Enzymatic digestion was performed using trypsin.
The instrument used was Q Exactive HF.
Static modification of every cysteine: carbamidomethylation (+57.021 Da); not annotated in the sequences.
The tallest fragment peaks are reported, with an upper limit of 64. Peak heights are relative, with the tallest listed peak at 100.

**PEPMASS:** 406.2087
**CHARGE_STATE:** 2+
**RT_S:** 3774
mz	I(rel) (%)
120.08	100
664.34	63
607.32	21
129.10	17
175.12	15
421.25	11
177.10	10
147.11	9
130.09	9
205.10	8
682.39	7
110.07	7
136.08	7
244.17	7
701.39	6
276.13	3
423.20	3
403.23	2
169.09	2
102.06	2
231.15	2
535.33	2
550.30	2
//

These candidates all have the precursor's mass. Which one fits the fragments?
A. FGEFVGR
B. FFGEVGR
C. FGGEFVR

Chosen: C (FGGEFVR).

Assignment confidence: confident
Identified fragments: {"imm(E)": 102.06, "imm(F)": 120.08, "y(1)": 175.12, "a(2)": 177.10, "b(2)": 205.10, "y(3)": 421.25, "y(4)": 550.30, "y(5)": 607.32, "y(6)": 664.34}